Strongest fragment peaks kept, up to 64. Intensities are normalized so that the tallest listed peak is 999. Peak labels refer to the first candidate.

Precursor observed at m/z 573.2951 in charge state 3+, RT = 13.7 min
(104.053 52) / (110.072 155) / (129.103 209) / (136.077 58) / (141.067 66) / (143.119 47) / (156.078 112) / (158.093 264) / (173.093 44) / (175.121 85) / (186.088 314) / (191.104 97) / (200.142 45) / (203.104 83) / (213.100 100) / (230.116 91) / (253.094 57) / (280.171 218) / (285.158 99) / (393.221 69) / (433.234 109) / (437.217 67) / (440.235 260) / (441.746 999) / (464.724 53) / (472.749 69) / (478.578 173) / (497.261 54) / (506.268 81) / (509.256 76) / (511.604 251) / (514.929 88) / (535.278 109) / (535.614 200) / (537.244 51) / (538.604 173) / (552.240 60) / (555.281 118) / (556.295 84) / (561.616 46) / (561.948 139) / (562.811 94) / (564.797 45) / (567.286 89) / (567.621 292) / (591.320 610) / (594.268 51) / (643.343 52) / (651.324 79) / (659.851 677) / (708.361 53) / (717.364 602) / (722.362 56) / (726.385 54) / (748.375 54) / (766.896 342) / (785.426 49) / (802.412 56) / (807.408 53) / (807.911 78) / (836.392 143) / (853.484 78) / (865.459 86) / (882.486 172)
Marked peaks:
y1 +R: 175.121
y4(2+) +ERV: 280.171
y6 +PE: 785.426
y6(2+): 393.221
y7 +P: 882.486
y7(2+): 441.746
y8(2+) +E: 506.268
y9(2+) +I: 562.811
y10(2+) +G: 591.320
y11(2+) +H: 659.851
y12(2+) +D: 717.364
y12(3+): 478.578
y13(2+) +V: 766.896
y13(3+): 511.604
y14(2+) +A: 802.412
y14(3+): 535.278
b2 +NA: 186.088
b3 +V: 285.158
b5 +DH: 537.244
b6 +G: 594.268
b8 +IE: 836.392
y7-NH3: 865.459
y7-NH3(2+): 433.234
y8-H2O(2+): 497.261
y12-H2O(2+): 708.361
a2: 158.093
parent-H2O(3+): 567.286
parent-NH3(3+): 567.621
internal DH: 253.094
internal HGIE: 437.217
imm. H: 110.072
y14(3+) iso1: 535.614
First choice: NAVDHGIEPPEERVR (confidence 99%)
Theoretical neutral mass: 1716.8543 Da
Bonds covered: 11 of 14
Neutral mass: 1716.863 Da

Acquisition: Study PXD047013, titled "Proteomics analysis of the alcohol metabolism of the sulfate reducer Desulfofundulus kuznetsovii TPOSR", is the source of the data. Sample origin: Desulfofundulus sp. TPOSR. Experimental condition: strain: TPOSR (DSM 110707); genome: GCF_011393055.1; material: cells; time: mid-exponential phase. Digestion protease: trypsin. MS2 spectra: HCD, acquired on Orbitrap Exploris 480.